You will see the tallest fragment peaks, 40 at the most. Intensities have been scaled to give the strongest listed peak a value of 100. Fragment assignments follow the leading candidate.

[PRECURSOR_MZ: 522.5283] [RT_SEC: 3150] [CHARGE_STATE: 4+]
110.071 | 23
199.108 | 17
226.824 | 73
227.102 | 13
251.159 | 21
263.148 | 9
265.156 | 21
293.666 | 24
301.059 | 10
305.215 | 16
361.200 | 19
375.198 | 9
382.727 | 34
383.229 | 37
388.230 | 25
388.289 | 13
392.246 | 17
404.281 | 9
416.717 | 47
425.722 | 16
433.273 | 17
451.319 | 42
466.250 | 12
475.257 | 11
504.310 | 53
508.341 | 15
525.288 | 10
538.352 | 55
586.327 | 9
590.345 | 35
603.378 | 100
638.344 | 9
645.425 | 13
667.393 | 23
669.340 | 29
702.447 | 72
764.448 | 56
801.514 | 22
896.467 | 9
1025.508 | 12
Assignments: 388.230 = y4, 525.288 = y5, 263.148 = y5++, 669.340 = y7, 896.467 = y9, 1025.508 = y10, 392.246 = b1, 265.156 = b2++, 586.327 = b3, 293.666 = b3++, 375.198 = b4++, 425.722 = b5++, 475.257 = b6++, 416.717 = b5-H2O++, 466.250 = b6-H2O++, 110.071 = imm. H, 305.215 = intact tag
Assignment: [+304.2071]-SHGYTVIENLGSHGVGR - high
Mods: a TMTpro tag on the N-terminus
Calculated mass: 2086.0880 Da
Precursor mass error: -1.9 ppm
Matched intensity: 28%
Bonds covered: 11 of 16
Protein: Methionine aminopeptidase (map, Q6MQ36)
Residues: 156-172
Precursor neutral mass: 2086.084 Da

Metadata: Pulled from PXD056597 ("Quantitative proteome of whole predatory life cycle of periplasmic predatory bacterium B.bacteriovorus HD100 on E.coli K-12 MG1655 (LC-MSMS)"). Organism: Bdellovibrio bacteriovorus HD100. Conditions of this sample: strain: HD100 and K-12 MG1655; material: cell pellet; genotype: wild type; medium: Ca/HEPES buffer. Cleaved with trypsin. Which instrument? Orbitrap Fusion Lumos.